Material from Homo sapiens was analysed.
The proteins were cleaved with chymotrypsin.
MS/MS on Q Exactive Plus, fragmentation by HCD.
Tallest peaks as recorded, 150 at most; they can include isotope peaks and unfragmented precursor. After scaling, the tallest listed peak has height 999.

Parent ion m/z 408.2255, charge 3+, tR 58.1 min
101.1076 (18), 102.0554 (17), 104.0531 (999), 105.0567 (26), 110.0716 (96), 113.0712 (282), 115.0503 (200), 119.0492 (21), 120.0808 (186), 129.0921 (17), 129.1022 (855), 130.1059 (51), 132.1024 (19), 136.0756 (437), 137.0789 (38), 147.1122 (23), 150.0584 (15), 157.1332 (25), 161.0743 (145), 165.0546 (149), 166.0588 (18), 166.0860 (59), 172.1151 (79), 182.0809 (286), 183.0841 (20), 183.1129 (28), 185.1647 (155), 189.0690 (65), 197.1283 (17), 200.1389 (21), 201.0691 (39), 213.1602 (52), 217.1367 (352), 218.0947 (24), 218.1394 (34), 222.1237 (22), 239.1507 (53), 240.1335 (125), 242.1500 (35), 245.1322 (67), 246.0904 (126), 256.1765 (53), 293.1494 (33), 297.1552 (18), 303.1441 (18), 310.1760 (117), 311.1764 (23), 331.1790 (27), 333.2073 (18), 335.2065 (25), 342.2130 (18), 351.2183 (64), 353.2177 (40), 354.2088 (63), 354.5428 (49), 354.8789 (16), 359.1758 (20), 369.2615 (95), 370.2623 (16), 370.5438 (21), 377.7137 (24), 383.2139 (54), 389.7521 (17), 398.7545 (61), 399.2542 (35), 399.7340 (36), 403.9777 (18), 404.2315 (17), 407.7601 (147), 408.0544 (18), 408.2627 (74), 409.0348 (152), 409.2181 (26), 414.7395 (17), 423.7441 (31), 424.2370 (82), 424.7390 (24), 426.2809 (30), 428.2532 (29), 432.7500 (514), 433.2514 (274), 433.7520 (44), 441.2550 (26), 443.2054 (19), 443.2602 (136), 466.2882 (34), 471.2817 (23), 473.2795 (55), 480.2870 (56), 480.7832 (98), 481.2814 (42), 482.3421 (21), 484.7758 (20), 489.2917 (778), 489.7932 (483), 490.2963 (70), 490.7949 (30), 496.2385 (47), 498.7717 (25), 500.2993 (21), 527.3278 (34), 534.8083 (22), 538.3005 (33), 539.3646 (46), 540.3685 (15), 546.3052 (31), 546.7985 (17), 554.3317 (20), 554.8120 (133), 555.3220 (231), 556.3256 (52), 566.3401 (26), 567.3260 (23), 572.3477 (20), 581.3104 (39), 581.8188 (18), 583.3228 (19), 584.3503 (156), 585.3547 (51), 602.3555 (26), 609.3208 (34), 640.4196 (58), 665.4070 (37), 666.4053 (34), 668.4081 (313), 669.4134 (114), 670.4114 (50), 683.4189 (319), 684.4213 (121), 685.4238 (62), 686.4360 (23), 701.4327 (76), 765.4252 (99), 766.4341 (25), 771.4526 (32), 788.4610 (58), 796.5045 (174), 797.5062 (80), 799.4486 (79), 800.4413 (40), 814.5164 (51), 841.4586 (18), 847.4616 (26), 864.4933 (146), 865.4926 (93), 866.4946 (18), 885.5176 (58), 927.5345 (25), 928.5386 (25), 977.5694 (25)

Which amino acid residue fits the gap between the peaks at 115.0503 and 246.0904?
The spacing comes out at 131.0401. That corresponds to methionine (M), residue mass 131.0405.

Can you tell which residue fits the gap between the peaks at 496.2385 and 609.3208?
The separation is 113.0823, consistent with leucine or isoleucine (L/I) at residue mass 113.0841.

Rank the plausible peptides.
GGMIVRIGEKY, firm, 99%

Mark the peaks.
immonium M at 104.0531 | y(8)²⁺ at 489.2917 | y(7)²⁺ at 432.7500 | y(8)²⁺ iso1 at 489.7932 | immonium Y at 136.0756 | int MI-CO at 217.1367 | y(1) at 182.0809 | y(7)²⁺ iso1 at 433.2514 | b(2) at 115.0503 | int IV-CO at 185.1647 | y(7) at 864.4933 | int GM-CO at 161.0743 | y(9)²⁺ at 554.8120 | b(3) at 246.0904 | y(2) at 310.1760 | y(6) at 765.4252 | y(8)-NH3²⁺ at 480.7832 | int IVR at 369.2615 | y(7) iso1 at 865.4926 | y(7)-NH3²⁺ at 424.2370 | y(8)²⁺ iso2 at 490.2963 | int MI at 245.1322 | int GM at 189.0690 | y(8)-H2O²⁺ at 480.2870 | y(6)²⁺ at 383.2139 | int VR at 256.1765 | int IV at 213.1602 | y(4) at 496.2385 | y(7)²⁺ iso2 at 433.7520 | y(8)-NH3²⁺ iso1 at 481.2814 | immonium Y iso1 at 137.0789 | y(5) at 609.3208 | int MI-CO iso1 at 218.1394 | y(2)-NH3 at 293.1494 | y(7)-H2O²⁺ at 423.7441 | int VRIG at 426.2809 | y(8)²⁺ iso3 at 490.7949 | int IGEK at 428.2532 | a(4) at 331.1790 | immonium M iso1 at 105.0567 | y(7)-NH3 at 847.4616 | y(8) at 977.5694 | y(6) iso1 at 766.4341 | y(7)-NH3²⁺ iso1 at 424.7390 | a(3) at 218.0947 | y(2) iso1 at 311.1764 | int MIVR at 500.2993 | int IVRI at 482.3421 | b(4) at 359.1758 | y(1) iso1 at 183.0841 | y(10)²⁺ at 583.3228 | y(7) iso2 at 866.4946 | immonium K at 101.1076 | immonium E at 102.0554 | int IVR iso1 at 370.2623

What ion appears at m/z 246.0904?
It is b(3) at m/z 246.0904: the first 3 residues (GGM), charge 1+.

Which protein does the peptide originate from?
ATP synthase peripheral stalk subunit OSCP, mitochondrial (ATP5PO, P48047), residues 183 to 193.